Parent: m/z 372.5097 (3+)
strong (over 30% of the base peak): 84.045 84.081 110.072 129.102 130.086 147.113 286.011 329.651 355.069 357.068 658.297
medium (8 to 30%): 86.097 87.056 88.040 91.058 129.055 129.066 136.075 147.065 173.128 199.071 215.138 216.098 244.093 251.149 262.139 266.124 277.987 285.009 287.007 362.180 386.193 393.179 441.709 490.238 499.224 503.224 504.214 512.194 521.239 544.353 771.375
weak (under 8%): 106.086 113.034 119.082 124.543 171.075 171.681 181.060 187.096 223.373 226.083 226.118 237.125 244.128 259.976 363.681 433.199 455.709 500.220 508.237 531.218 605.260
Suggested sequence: TNEIHQMDK
Conf.: confident
Elemental formula: C45H74N14O17S; Theoretical neutral mass: 1114.5077 Da; Precursor error: -0.4 ppm; Matched intensity: 52%; Cleavages seen: 7 of 8; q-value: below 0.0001; Neutral mass: 1114.507 Da; Order not fixed by the main ion series: T1-N2
Assignments:
84.045  immonium E-H2O
84.081  immonium K-NH3
86.097  immonium L/I
87.056  immonium N
88.040  immonium D
110.072  immonium H
129.102  y(1)-H2O
130.086  y(1)-NH3
147.113  y(1)
199.071  b(2)-NH3
216.098  b(2)
244.128  y(2)-H2O
262.139  y(2)
329.651  y(5)++
362.180  b(6)++
386.193  y(6)++
393.179  y(3)
441.709  y(7)-H2O++
499.224  y(8)-NH3++
503.224  y(4)-H2O
504.214  y(4)-NH3
512.194  internal-HQMD
521.239  y(4)
658.297  y(5)
771.375  y(6)

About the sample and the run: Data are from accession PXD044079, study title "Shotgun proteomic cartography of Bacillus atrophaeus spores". The sample originates from Bacillus atrophaeus ATCC 9372. Conditions of this sample: strain: ATCC 9372; material: spores; extract: SDS-PAGE single band, trypsin digest. Enzymatic digestion was performed using trypsin. For these measurements the instrument was Q Exactive HF.